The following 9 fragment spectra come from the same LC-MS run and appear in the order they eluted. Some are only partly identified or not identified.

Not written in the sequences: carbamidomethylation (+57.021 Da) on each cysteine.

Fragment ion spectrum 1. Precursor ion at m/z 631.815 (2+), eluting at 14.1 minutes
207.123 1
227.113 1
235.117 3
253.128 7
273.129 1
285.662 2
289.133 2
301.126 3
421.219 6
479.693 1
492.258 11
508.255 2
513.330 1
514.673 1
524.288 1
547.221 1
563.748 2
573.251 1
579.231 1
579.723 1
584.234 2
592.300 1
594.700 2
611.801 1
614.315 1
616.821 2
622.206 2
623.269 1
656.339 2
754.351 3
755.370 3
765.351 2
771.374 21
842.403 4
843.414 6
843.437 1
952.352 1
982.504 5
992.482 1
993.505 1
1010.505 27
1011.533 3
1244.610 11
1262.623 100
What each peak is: 253.128 = y2, 421.219 = y4, 492.258 = y5, 765.351 = y8, 656.339 = b6, 771.374 = b7, 842.403 = b8, 1010.505 = b10, 235.117 = y2-18, 754.351 = b7-17, 992.482 = b10-18, 982.504 = a10, 1262.623 = prec
Matches: {"RLNNASDAPAPH": 0.90}
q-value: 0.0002

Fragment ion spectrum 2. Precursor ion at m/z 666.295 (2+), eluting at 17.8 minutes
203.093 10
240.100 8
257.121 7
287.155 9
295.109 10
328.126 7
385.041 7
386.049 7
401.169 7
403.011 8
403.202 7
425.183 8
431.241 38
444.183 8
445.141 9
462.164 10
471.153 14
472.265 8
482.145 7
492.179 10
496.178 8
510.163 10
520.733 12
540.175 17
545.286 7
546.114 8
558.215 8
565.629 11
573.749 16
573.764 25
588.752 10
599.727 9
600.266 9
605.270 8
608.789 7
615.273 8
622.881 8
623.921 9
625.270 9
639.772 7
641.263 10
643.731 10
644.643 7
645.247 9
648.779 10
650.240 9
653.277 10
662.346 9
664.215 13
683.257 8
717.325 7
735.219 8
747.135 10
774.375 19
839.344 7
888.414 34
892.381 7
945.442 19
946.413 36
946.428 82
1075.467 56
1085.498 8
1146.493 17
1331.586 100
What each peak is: 431.241 = y4, 774.375 = y7, 946.428 = y9, 1075.467 = y10, 1146.493 = y11, 573.749 = y11(2+), 257.121 = b3, 558.215 = b6, 600.266 = y12-18(2+), 240.100 = b3-17, 425.183 = b5-18, 1331.586 = prec, 401.169 = int GDDL
Matches: {"NAAEGDDLN(deam)NAAR": 0.60}

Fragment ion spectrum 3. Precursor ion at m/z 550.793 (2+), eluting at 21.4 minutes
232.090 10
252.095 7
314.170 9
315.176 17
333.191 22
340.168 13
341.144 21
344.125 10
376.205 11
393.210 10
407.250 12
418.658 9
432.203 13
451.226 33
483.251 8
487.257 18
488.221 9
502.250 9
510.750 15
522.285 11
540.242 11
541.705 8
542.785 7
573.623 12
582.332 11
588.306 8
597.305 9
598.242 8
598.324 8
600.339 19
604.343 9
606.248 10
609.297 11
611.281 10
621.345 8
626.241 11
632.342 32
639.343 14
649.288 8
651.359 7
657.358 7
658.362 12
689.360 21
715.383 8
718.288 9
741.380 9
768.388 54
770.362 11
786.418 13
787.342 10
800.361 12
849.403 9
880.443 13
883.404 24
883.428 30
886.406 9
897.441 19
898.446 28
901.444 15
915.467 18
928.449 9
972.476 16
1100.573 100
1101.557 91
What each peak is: none made
Matches: none found

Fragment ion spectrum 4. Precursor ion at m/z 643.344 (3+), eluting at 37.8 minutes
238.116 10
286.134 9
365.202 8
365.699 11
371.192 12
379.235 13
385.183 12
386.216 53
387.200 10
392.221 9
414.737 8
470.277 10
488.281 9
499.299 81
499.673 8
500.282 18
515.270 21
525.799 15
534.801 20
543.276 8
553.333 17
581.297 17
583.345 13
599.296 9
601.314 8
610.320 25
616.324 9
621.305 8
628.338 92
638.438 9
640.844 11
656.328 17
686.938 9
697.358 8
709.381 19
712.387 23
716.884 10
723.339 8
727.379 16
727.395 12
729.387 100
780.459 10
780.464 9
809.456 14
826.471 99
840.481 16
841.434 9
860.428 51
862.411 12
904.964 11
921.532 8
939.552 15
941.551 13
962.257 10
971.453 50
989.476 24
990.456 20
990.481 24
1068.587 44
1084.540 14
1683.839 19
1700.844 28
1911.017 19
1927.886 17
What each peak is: 386.216 = y3, 499.299 = y4, 628.338 = y5, 729.387 = y6, 365.202 = y6(2+), 860.428 = y7, 989.476 = y8, 601.314 = y10(2+), 1700.844 = y15, 553.333 = b5, 727.395 = b7, 826.471 = b8, 939.552 = b9, 470.277 = b9(2+), 1068.587 = b10, 534.801 = b10(2+), 610.320 = y5-18, 971.453 = y8-18, 1084.540 = y9-18, 543.276 = y9-17(2+), 1683.839 = y15-17, 709.381 = b7-18, 921.532 = b9-18, 525.799 = b10-18(2+), 371.192 = int EIQ, 583.345 = int PVSSVL, 990.481 = y8 iso1
Matches: {"VKEPVSSVLEMTEIQT(-h2o)R": 0.80}

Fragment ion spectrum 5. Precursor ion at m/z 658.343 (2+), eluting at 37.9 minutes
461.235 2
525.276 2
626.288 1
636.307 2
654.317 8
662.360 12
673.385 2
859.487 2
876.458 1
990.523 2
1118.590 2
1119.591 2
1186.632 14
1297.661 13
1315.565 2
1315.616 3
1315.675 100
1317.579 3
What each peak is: 662.360 = y6, 876.458 = y8, 1186.632 = y11, 654.317 = b6, 636.307 = b6-18, 1315.675 = prec, 525.276 = int PGRVD
Matches: {"EPGRVDPFVSGR": 0.85}
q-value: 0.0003

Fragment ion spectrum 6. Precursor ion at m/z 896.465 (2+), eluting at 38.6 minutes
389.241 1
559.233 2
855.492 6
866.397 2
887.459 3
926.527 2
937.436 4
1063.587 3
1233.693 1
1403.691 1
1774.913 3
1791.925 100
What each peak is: 389.241 = y3, 855.492 = y8, 926.527 = y9, 1063.587 = y10, 1233.693 = y12, 559.233 = b5, 866.397 = b8, 937.436 = b9, 1403.691 = b14, 887.459 = prec-18(2+), 1791.925 = prec
Matches: {"LTNDDGIHAPGLQALEK": 0.90}
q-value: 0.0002

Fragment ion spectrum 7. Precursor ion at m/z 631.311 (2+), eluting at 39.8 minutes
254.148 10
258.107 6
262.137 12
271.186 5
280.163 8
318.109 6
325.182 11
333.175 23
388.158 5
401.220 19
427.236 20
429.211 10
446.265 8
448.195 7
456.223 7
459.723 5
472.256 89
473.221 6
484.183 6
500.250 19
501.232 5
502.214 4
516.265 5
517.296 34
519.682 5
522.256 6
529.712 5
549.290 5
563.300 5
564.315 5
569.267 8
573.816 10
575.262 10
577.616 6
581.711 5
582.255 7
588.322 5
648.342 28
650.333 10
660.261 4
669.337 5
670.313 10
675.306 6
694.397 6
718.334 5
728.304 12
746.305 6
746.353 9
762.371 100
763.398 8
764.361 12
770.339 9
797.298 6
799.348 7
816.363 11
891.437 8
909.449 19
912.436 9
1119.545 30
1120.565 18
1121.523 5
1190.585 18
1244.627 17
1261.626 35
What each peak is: 262.137 = y2, 333.175 = y3, 446.265 = y4, 517.296 = y5, 648.342 = y6, 762.371 = y7, 909.449 = y8, 1119.545 = y10, 1190.585 = y11, 500.250 = b5, 816.363 = b8, 891.437 = y8-18, 728.304 = b7-17, 799.348 = b8-17, 912.436 = b9-17, 472.256 = a5, 1261.626 = prec, 429.211 = int AD(-h2o)IF
Matches: {"AAD(-h2o)IFNMALADK": 0.70}

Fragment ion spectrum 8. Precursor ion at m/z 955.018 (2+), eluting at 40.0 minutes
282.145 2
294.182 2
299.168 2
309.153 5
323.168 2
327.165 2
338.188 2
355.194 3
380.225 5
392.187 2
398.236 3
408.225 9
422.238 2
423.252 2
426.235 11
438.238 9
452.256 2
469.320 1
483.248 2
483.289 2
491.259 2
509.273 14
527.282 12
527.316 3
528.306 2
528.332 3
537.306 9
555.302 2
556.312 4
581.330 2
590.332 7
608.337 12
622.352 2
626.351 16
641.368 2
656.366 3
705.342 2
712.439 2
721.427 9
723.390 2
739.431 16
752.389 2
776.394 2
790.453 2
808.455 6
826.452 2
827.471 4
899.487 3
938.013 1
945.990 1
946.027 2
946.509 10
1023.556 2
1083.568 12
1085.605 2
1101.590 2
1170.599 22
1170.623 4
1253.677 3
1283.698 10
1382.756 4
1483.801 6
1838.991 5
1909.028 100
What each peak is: 527.316 = y5, 656.366 = y6, 1083.568 = y10, 1170.599 = y11, 1283.698 = y12, 1382.756 = y13, 1483.801 = y14, 327.165 = b4, 426.235 = b5, 527.282 = b6, 626.351 = b7, 739.431 = b8, 1253.677 = b13, 309.153 = b4-18, 408.225 = b5-18, 509.273 = b6-18, 608.337 = b7-18, 721.427 = b8-18, 808.455 = b9-18, 946.027 = prec-18(2+), 946.509 = prec-17(2+), 1909.028 = prec
Matches: {"APASVTVISGQEIED(-h2o)GLIK": 0.25, "APASVTVISGQEIE(-h2o)DGLIK": 0.05}

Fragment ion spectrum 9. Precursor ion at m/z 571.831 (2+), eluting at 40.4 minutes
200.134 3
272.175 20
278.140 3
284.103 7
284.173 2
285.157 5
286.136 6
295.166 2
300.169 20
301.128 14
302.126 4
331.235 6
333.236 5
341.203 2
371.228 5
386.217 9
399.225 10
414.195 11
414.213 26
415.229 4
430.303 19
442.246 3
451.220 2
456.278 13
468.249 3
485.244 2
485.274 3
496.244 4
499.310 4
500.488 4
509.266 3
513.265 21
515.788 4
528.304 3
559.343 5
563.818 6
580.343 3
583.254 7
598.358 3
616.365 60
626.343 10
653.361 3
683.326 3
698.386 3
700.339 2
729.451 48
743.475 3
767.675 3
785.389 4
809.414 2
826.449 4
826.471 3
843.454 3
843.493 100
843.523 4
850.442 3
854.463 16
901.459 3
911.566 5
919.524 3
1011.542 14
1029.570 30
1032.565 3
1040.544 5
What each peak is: 331.235 = y3, 430.303 = y4, 559.343 = y5, 616.365 = y6, 729.451 = y7, 843.493 = y8, 1029.570 = y9, 300.169 = b2, 414.213 = b3, 598.358 = y6-18, 826.471 = y8-17, 272.175 = a2, 386.217 = a3, 285.157 = int NIG, 301.128 = int WN, 399.225 = int IGEV, 414.195 = int NIGE
Matches: {"IWNIGEVIAK": 0.99}
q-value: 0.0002

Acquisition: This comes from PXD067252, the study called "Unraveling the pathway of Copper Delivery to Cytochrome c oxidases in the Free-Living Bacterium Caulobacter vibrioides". Sample origin: Caulobacter vibrioides NA1000. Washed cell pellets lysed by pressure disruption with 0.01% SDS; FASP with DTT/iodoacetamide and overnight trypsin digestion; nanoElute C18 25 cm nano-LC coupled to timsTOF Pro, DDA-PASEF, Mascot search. Experimental condition: strain: NA1000; material: whole cells. Peptides were produced with trypsin as the protease. Tandem mass spectra were obtained on timsTOF Pro.